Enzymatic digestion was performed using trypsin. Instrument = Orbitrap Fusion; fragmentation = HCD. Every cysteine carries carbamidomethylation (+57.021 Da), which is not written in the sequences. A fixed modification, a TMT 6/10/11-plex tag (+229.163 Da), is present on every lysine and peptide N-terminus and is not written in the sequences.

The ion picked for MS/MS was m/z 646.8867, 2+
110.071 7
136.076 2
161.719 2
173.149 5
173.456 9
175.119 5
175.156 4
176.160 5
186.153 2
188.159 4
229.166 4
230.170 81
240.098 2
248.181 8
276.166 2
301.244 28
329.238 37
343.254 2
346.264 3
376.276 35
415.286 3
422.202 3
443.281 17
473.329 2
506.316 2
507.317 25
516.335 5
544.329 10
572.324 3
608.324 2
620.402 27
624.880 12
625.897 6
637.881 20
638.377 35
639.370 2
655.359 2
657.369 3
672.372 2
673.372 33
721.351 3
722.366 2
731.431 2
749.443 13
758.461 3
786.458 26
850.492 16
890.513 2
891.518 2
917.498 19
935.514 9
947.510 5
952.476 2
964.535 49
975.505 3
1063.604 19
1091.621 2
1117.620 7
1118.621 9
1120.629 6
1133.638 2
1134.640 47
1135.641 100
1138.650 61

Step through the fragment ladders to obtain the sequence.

The neutral mass is 1291.759 Da for the 2+ precursor at m/z 646.8867.

Series: y; read from: C-terminus; start: water plus a proton (19.018):
y1 376.276: +357.258 = K(+229.16)
y2 507.317: +131.041 = M
y3 620.402: +113.085 = L/I
y4 749.443: +129.041 = E
y5 850.492: +101.049 = T
y6 964.535: +114.043 = N
What remains between the final y ion and the whole peptide (MH+)? 328.23 = V with the terminal +229.16

Take a proton (1.007) as the start and read the b series from the N-terminus:
b1 329.238: +328.231 = V with the terminal +229.16
b2 443.281: +114.043 = N
b3 544.329: +101.048 = T
b4 673.372: +129.043 = E
b5 786.458: +113.086 = L/I
b6 917.498: +131.040 = M
From the last b ion to the whole peptide (MH+, less water): 357.26 = K(+229.16)

The matched sequence, VNTELMK, has a theoretical mass of 1291.758 Da. Note that the steps do not separate L from I.

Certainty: very strong
Labelled peaks: 230.170 tag ion; 301.244 a1; 329.238 b1; 376.276 y1; 415.286 a2; 443.281 b2; 507.317 y2; 516.335 a3; 544.329 b3; 620.402 y3; 637.881 precursor-H2O++; 638.377 precursor-NH3++; 655.359 b4-H2O; 673.372 b4; 731.431 y4-H2O; 749.443 y4; 758.461 a5; 786.458 b5; 850.492 y5; 917.498 b6; 947.510 y6-NH3; 964.535 y6